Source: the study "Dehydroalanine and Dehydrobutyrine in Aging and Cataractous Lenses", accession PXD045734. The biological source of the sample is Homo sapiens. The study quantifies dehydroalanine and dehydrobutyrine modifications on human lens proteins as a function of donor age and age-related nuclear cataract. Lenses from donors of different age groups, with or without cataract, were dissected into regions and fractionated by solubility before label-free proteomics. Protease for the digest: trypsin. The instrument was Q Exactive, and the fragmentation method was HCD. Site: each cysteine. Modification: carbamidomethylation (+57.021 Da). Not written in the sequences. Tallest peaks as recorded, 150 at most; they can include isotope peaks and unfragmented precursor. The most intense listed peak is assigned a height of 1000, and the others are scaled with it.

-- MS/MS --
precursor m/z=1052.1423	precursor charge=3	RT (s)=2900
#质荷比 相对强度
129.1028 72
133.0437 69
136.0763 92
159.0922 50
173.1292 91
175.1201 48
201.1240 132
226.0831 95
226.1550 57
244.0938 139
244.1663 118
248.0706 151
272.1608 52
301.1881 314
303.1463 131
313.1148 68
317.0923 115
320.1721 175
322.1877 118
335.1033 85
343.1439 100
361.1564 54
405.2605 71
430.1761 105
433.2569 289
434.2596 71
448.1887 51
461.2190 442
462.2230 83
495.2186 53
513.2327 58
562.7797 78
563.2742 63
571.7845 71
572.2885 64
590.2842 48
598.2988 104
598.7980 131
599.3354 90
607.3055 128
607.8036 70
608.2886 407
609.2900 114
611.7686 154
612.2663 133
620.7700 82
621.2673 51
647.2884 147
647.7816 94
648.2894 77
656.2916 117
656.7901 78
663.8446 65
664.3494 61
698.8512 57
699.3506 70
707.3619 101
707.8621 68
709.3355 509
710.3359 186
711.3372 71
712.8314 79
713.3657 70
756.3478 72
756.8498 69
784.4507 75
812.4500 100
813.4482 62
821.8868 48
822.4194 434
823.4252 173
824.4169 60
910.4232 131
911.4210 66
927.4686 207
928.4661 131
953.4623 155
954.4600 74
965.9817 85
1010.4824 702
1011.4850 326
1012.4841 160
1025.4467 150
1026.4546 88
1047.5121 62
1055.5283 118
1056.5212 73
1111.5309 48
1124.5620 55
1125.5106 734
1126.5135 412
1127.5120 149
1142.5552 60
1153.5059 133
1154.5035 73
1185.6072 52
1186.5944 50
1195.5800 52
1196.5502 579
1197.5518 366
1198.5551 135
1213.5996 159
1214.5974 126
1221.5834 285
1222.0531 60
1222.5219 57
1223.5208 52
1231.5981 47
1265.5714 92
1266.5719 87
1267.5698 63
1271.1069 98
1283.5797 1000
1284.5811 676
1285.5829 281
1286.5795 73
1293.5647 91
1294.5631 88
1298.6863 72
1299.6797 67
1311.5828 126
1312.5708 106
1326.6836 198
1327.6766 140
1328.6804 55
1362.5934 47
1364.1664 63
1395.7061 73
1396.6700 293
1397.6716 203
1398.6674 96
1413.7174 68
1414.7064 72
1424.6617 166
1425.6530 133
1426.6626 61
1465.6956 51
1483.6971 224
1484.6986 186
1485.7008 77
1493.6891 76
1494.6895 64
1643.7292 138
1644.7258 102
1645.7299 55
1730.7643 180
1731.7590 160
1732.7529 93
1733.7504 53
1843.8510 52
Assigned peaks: [(1283.5797, "y12"), (1125.5106, "y10"), (1010.4824, "y9"), (1284.5811, "y12 iso1"), (1196.5502, "y11"), (709.3355, "y6"), (461.2190, "y4"), (822.4194, "y7"), (1126.5135, "y10 iso1"), (608.2886, "y5"), (1197.5518, "y11 iso1"), (1011.4850, "y9 iso1"), (301.1881, "y3"), (1396.6700, "y13"), (433.2569, "b3"), (1285.5829, "y12 iso2"), (1483.6971, "y14"), (927.4686, "b8-H3PO4"), (1397.6716, "y13 iso1"), (1326.6836, "b12-H3PO4"), (710.3359, "y6 iso1"), (1484.6986, "y14 iso1"), (1730.7643, "y16"), (320.1721, "b2"), (823.4252, "y7 iso1"), (1424.6617, "b12"), (1731.7590, "y16 iso1"), (1012.4841, "y9 iso2"), (1213.5996, "b11-H3PO4"), (953.4623, "y8"), (611.7686, "b10-H2O++"), (248.0706, "internal SC"), (1025.4467, "b8"), (1127.5120, "y10 iso2"), (647.2884, "b11-H2O++"), (1327.6766, "b12-H3PO4 iso1"), (244.0938, "internal DQ"), (1643.7292, "y15"), (1198.5551, "y11 iso2"), (1425.6530, "b12 iso1"), (1153.5059, "b9"), (612.2663, "b10-H2O++ iso1"), (201.1240, "internal LS"), (303.1463, "b2-NH3"), (910.4232, "b7"), (928.4661, "b8-H3PO4 iso1"), (607.3055, "b11-H3PO4++"), (1311.5828, "b11"), (1214.5974, "b11-H3PO4 iso1"), (1055.5283, "b9-H3PO4"), (244.1663, "y2"), (656.2916, "b11++"), (317.0923, "internal SCS-H2O"), (609.2900, "y5 iso1"), (1644.7258, "y15 iso1"), (707.3619, "b13-H3PO4++"), (812.4500, "b7-H3PO4"), (343.1439, "internal LSC-H2O"), (1398.6674, "y13 iso2"), (647.7816, "b11-NH3++"), (1732.7529, "y16 iso2"), (136.0763, "immonium Y"), (1265.5714, "y12-H2O"), (1293.5647, "b11-H2O"), (173.1292, "internal LS-CO"), (599.3354, "b5-H3PO4"), (1294.5631, "b11-H2O iso1"), (1026.4546, "b8 iso1"), (1266.5719, "y12-H2O iso1"), (335.1033, "internal SCS"), (462.2230, "y4 iso1"), (620.7700, "b10++"), (712.8314, "b12++"), (656.7901, "b11++ iso1"), (648.2894, "b11-NH3++ iso1"), (1485.7008, "y14 iso2"), (1493.6891, "b13-H2O"), (954.4600, "y8 iso1"), (1154.5035, "b9 iso1"), (1286.5795, "y12 iso3"), (129.1028, "y1-H2O"), (756.3478, "b13++"), (571.7845, "b10-H3PO4++"), (405.2605, "a3"), (434.2596, "b3 iso1"), (711.3372, "y6 iso2"), (607.8036, "b11-H3PO4++ iso1"), (756.8498, "b13++ iso1"), (133.0437, "immonium C(cam)"), (707.8621, "b13-H3PO4++ iso1"), (1413.7174, "b13-H3PO4"), (911.4210, "b7 iso1"), (663.8446, "b12-H3PO4++"), (572.2885, "b10-H3PO4++ iso1"), (1494.6895, "b13-H2O iso1"), (1267.5698, "y12-H2O iso2"), (813.4482, "b7-H3PO4 iso1"), (1426.6626, "b12 iso2"), (664.3494, "b12-H3PO4++ iso1"), (1142.5552, "b10-H3PO4"), (513.2327, "b8++"), (1222.5219, "b10-H2O"), (226.1550, "y2-H2O"), (1328.6804, "b12-H3PO4 iso2"), (1645.7299, "y15 iso2"), (361.1564, "internal LSC"), (1733.7504, "y16 iso3"), (1223.5208, "b10-H2O iso1"), (1843.8510, "y17"), (272.1608, "internal SAL"), (621.2673, "b10++ iso1"), (1465.6956, "y14-H2O"), (448.1887, "internal LSCS")]
Putative peptide: YRLPS[Phospho]NVDQSALSCSLSADGMLTFCGPK
Confidence: good, 95%
Modified residues: phosphorylation on S5; Error: +2.5 ppm; Matched intensity: 86%; Backbone bonds with an ion: 22 of 27; Measured neutral mass: 3153.405 Da; Order not fixed by the main ion series: Y1-R2, P4-V7, P27-K28